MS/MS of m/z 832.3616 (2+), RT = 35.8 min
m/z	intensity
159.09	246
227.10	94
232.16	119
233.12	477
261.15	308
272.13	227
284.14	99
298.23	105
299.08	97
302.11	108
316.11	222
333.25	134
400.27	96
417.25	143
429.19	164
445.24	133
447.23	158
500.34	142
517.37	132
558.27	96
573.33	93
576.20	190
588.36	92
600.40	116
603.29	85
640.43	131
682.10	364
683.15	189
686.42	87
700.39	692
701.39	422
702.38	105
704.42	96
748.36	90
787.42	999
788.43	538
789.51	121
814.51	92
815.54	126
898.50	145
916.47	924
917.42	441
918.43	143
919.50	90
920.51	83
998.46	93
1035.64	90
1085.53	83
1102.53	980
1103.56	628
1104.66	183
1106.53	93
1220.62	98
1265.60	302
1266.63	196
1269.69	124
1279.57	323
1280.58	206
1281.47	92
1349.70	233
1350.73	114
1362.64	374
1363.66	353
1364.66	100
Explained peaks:
- imm W, 159.09
- y2, 232.16
- b3-H2O, 284.14
- b3, 302.11
- y4-NH3, 400.27
- y4, 417.25
- y5, 603.29
- y11^2+, 682.10
- y6, 700.39
- b6, 748.36
- y7, 787.42
- y7 isotope, 788.43
- y8, 916.47
- y8 isotope, 917.42
- y9-NH3, 1085.53
- y9, 1102.53
- y9 isotope, 1103.56
- y10, 1265.60
- y10 isotope, 1266.63
- y11, 1362.64
- y11 isotope, 1363.66
Candidates, best first:
#1 DGEPYWESPWGQGR	99%
Molecular formula: C75H98N20O24 | Calculated mass: 1662.7063 Da | Mass error: +1.4 ppm | Cleavages seen: 9 of 13

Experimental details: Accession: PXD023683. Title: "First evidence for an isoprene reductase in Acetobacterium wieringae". The protein sample was treated with trypsin for digestion. Fragment spectra were generated by HCD and measured on Orbitrap Fusion Lumos. The fragment scans are low resolution (about ±0.5 m/z).